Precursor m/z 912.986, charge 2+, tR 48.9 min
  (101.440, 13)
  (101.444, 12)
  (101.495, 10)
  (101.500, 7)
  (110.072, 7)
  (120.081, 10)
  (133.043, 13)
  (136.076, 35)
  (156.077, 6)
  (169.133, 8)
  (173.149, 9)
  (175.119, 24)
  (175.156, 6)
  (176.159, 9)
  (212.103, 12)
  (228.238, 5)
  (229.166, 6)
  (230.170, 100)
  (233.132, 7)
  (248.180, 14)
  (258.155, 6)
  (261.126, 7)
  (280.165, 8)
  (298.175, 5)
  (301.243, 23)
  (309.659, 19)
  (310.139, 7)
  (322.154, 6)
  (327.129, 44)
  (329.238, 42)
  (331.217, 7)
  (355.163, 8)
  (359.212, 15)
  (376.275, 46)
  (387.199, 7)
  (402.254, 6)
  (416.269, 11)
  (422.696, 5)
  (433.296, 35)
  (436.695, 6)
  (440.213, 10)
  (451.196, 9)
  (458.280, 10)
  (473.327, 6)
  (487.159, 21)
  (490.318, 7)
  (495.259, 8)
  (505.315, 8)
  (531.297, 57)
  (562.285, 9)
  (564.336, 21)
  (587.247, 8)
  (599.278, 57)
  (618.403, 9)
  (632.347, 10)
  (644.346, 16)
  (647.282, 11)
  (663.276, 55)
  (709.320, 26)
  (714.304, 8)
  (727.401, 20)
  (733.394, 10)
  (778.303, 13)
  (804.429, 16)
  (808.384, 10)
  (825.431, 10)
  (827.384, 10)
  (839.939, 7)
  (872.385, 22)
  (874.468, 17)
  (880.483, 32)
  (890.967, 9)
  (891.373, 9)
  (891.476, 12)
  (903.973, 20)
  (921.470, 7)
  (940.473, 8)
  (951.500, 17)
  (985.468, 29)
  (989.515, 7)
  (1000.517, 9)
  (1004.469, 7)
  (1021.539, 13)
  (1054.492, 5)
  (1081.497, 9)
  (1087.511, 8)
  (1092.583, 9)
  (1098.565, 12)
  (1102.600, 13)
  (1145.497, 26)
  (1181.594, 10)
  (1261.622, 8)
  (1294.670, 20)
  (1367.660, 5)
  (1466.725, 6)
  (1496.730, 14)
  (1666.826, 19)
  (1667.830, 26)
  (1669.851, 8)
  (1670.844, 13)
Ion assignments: {"y1 +K(+229.16)": 376.28, "y2 +G": 433.30, "y3 +M": 564.34, "y4 +Y": 727.40, "y5 +F": 874.47, "y6 +F": 1021.54, "y7 +A": 1092.58, "y9 +TT": 1294.67, "y11 +SD": 1496.73, "b1 +(+229.16)-V": 329.24, "b2 +S": 416.27, "b3 +D": 531.30, "b4 +T": 632.35, "b5 +T": 733.39, "b6 +A": 804.43, "b7 +F": 951.50, "b8 +F": 1098.57, "b9 +Y": 1261.62, "a1": 301.24, "p-H2O^2+": 903.97, "F immonium": 120.08, "Y immonium": 136.08, "cleaved tag": 230.17}
Sequence: (+229.16)-VSDTTAFFYMGK(+229.16)
ID confidence: 99%
Mods: a TMT 6/10/11-plex tag on the N-terminus and a TMT 6/10/11-plex tag on K12
Formula: C79[13C]8H131N15[15N]2O23S
Cleavages seen: 11 of 11
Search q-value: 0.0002
Neutral mass: 1823.957 Da
Residues the ladder does not order: none

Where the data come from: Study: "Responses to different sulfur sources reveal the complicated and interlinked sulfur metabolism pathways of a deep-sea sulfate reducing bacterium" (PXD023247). The analysed material came from Oceanidesulfovibrio marinus. Recorded for this sample: run type: fraction series; strain: CS1; material: cells. Proteins were digested with trypsin. Spectra from Q Exactive Plus, fragmentation method HCD.